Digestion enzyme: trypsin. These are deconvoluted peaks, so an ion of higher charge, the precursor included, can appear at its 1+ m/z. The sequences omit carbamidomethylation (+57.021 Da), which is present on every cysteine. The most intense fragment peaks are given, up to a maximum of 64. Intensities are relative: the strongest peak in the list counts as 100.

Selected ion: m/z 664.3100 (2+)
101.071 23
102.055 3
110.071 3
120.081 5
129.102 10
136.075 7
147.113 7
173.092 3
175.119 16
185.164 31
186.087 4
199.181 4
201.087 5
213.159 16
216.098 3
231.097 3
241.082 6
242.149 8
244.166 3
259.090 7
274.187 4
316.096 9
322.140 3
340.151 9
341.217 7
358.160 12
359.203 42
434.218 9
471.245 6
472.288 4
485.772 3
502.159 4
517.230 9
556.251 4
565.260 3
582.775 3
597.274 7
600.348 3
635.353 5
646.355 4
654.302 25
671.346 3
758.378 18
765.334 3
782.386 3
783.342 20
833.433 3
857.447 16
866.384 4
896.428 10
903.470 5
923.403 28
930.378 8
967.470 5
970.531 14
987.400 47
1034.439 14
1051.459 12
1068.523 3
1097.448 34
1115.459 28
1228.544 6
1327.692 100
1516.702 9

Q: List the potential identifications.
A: VLQGM[Oxidation]EGYCVR
Confidence: 0.99

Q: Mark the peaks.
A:
987.400 y8
1097.448 y9-H2O
185.164 a2
1115.459 y9
923.403 y8-CH4SO
654.302 y5
101.071 immonium Q
783.342 y6
175.119 y1
213.159 b2
1051.459 y9-CH4SO
434.218 y3
930.378 y7
341.217 b3
136.075 immonium Y
1228.544 y10
866.384 y7-CH4SO
274.187 y2
102.055 immonium E
765.334 y6-H2O

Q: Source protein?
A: T-complex protein 1 subunit delta (LOC104243665, A0A1U7Y5F3, Nicotiana sylvestris), residues 441 to 451 (not unique: other genes encoding it, 1).

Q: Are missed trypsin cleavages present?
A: Missed sites: 0.

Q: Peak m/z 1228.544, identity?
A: The peak at m/z 1228.544 comes from y10, that is, the last 10 residues (LQGMEGYCVR), charge 1+.